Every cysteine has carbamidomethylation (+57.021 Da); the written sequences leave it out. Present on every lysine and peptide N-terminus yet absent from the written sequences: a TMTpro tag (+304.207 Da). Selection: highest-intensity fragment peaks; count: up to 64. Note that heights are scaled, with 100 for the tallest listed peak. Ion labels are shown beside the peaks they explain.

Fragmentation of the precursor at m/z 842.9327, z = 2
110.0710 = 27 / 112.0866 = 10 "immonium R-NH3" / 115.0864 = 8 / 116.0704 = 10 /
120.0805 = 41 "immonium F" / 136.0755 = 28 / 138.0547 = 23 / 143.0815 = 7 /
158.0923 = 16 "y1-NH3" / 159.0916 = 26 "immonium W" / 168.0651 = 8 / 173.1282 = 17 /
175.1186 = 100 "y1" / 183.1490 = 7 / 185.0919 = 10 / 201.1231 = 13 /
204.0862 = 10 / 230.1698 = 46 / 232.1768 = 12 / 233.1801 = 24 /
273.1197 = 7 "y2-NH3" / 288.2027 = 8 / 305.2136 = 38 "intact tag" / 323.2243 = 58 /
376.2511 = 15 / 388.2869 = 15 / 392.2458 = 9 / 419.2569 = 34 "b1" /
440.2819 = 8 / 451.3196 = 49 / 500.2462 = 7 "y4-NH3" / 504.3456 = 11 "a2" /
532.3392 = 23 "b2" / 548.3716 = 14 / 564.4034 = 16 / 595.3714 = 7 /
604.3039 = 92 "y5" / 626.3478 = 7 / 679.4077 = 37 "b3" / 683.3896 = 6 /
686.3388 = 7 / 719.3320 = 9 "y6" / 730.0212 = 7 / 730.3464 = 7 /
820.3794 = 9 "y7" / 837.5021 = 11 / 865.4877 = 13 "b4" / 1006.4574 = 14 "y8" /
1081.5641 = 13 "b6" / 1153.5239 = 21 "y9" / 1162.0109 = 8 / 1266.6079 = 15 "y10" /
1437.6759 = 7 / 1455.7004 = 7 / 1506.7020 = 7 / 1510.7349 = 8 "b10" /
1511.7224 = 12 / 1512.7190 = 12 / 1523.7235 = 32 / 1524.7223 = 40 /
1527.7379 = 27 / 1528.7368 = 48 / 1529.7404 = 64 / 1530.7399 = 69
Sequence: NIFWTDSNLDR (0.99)
Modified residues: only the fixed ones; Monoisotopic mass: 1683.8541 Da; Intensity explained: 40%; Backbone bonds with an ion: 7 of 10; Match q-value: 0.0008; Residues whose order the peaks leave open: S7-D10

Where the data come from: Species sampled: Homo sapiens. Peptides were generated by digestion with trypsin. The instrument in this experiment was Orbitrap Exploris 480; ions were fragmented by HCD.